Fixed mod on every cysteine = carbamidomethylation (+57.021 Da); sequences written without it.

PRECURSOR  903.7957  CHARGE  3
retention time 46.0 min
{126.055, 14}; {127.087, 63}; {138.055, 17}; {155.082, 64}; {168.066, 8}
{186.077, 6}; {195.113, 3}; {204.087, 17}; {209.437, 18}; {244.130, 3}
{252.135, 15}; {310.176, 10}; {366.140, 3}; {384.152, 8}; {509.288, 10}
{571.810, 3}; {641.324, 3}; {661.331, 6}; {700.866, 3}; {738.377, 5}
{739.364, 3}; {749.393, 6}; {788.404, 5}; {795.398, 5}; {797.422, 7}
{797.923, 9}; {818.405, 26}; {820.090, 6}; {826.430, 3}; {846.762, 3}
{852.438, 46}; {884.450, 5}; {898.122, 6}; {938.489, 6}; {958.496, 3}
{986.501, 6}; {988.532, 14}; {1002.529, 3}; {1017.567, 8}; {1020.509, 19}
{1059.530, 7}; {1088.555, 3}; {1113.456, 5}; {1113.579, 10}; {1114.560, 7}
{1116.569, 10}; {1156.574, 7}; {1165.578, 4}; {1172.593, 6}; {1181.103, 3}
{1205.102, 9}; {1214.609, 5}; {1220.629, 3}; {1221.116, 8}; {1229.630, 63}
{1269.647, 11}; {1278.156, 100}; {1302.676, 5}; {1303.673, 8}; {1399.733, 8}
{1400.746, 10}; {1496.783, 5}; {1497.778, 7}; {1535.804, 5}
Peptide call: GPPPQ(deam)GGNKPQGPPPPGKPQGPPPQGDK
Certainty: 0.50
Lower-ranked matches: GPPPQGGN(deam)KPQGPPPPGKPQGPPPQGDK, 0.45
The fragments leave the site open.
Precursor neutral mass: 2708.365 Da
Fragment assignments (top candidate): y26++ 1278.156, b2 155.082, a2 127.087, y25++ 1229.630, y26+++ 852.438, y10 1020.509, b3 252.135, y26-NH3++ 1269.647, y23++ 1116.569, y14 13C 1400.746, y16++ 13C 797.923, y14 1399.733, y25-NH3++ 1221.116, y13 13C 1303.673, y16++ 797.422, y15 13C 1497.778, b11 1059.530, y19++ 938.489, y24-NH3++ 1172.593, y25+++ 820.090, precursor-NH3+++ 898.122, b21++ 986.501, y13 1302.676, y15 1496.783, y7 738.377, y8 795.398, y24++ 1181.103, y6 641.324, y20++ 1002.529, y2-H2O 244.130, y25-H2O++ 1220.629, int. PP 195.113

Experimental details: The specimen is from Homo sapiens. Recorded for this sample: material: stimulated saliva; extract: LysC and trypsin digest; method: nano-LC C18 reversed phase, Q Exactive HF, top12 DDA HCD. Fragment ions were generated by HCD.